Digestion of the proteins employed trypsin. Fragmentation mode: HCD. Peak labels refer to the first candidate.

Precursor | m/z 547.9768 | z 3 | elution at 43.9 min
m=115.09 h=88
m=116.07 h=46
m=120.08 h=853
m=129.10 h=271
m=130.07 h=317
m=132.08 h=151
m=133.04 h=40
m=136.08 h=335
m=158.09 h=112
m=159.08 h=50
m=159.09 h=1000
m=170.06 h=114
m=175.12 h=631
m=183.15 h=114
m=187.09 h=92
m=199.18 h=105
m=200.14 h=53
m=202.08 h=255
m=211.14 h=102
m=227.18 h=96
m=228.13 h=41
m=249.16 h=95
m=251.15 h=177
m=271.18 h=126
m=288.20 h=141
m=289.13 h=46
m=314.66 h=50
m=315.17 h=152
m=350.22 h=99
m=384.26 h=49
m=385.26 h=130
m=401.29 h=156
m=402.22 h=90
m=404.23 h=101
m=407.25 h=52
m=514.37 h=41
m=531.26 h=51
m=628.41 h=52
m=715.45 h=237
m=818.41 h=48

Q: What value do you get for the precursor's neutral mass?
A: 1640.909 Da, obtained as 3 × (m/z − 1.00728).

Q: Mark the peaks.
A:
* 175.12 = y1 +R
* 288.20 = y2 +L
* 401.29 = y3 +L
* 514.37 = y4 +I
* 628.41 = y5 +N
* 715.45 = y6 +S
* 289.13 = b2 +C(+57.02)K
* 402.22 = b3 +L
* 531.26 = b4 +E
* 314.66 = b5^2 +P
* 158.09 = y1-NH3
* 271.18 = y2-NH3
* 384.26 = y3-NH3
* 133.04 = a1
* 183.15 = internal-PL-CO
* 199.18 = internal-IL-CO
* 200.14 = internal-NI-CO
* 202.08 = internal-SN
* 211.14 = internal-PL
* 227.18 = internal-IL
* 228.13 = internal-NI
* 315.17 = internal-SNI
* 159.09 = imm W

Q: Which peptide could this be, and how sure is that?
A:
- C(+57.02)KLEPLWSNILLR | confident

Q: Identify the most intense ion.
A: That's imm W at m/z 159.09, in other words the immonium ion of tryptophan.

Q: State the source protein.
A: Fibrocystin (PKHD1, P08F94), residues 547 to 559.

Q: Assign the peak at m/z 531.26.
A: You are looking at b4 at m/z 531.26, which corresponds to the first 4 residues (CKLE), charge 1+.

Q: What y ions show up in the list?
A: y1, y2, y3, y4, y5 and y6.